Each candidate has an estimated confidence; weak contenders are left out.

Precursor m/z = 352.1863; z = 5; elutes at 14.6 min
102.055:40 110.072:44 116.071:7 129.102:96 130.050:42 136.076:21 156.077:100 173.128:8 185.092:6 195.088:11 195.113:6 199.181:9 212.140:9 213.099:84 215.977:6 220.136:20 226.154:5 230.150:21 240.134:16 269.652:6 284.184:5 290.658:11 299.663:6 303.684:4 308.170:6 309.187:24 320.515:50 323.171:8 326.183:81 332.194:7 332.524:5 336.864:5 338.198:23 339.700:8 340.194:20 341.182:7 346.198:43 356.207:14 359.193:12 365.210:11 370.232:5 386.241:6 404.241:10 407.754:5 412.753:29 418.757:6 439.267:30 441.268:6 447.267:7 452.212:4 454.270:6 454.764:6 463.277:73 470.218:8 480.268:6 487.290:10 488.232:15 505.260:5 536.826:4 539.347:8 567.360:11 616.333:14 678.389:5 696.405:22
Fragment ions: 102.055 imm(E); 110.072 imm(H); 129.102 y1-H2O; 136.076 imm(Y); 185.092 b3-NH3^2; 240.134 b2-NH3; 365.210 y10^3; 370.232 y6^2; 418.757 y7^2; 447.267 y8^2; 539.347 y4
Proposed peptide: KQEYDEAGPSIVHRK
Confidence in the match: 90%
Modified residues: none
Chemical formula: C76H121N23O25
Monoisotopic mass: 1755.8904 Da
Bonds covered: 5 of 14
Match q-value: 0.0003
From protein: Skeletal muscle alpha-actin (Q6TKP3)
Precursor neutral mass: 1755.895 Da
Order not fixed by the main ion series: K1-D5, E6-A7, S10-I11, V12-K15

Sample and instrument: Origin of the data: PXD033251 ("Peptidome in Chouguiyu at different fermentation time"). The biological source of the sample is Siniperca chuatsi. Sample conditions: material: fermented fish (Chouguiyu); treatment: spontaneous fermentation; time: 8 days fermentation; extract: peptide extract (0.01 M HCl, ethanol deproteinised). The peptides were not produced by a protease digestion step. Tandem mass spectra were obtained on Q Exactive HF by means of HCD fragmentation.